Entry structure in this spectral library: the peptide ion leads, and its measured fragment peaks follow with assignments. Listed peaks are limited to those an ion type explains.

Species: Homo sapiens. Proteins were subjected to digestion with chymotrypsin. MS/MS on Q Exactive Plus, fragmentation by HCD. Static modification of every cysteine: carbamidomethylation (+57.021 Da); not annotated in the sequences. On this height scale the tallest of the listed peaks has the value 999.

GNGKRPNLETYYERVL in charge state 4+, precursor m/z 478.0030
966.503:24 = b9
679.376:355 = y5
615.814:28 = b11++
607.308:39 = b11-H2O++ iso1
606.808:38 = b11-H2O++
593.308:25 = y9++
534.282:147 = b10++
525.276:104 = b10-H2O++
516.314:328 = y4
498.303:45 = y4-H2O
483.757:76 = b9++
475.247:23 = b9-NH3++
449.212:32 = int. YER
419.236:26 = b8++
387.271:92 = y3
340.192:39 = y5++
265.118:21 = int. TY
237.123:28 = int. TY-CO
212.102:30 = int. PN
172.071:29 = b2
136.075:999 = imm(Y)
132.102:61 = y1
102.055:32 = imm(E)
Reliability: confident, 99%

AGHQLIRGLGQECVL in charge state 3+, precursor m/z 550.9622
946.556:168 = b9
776.444:122 = b7
710.860:506 = b13++
702.345:140 = b13-NH3++
630.843:999 = b12++
622.335:173 = b12-NH3++
566.322:916 = b11++
507.266:209 = b5
502.293:482 = b10++
473.782:203 = b9++
394.182:247 = b4
266.124:559 = b3
231.169:257 = y2
133.043:645 = imm(C(cam))
132.102:920 = y1
129.066:130 = b2
110.071:613 = imm(H)
102.055:209 = imm(E)
101.071:109 = a2
Reliability: confident, 99%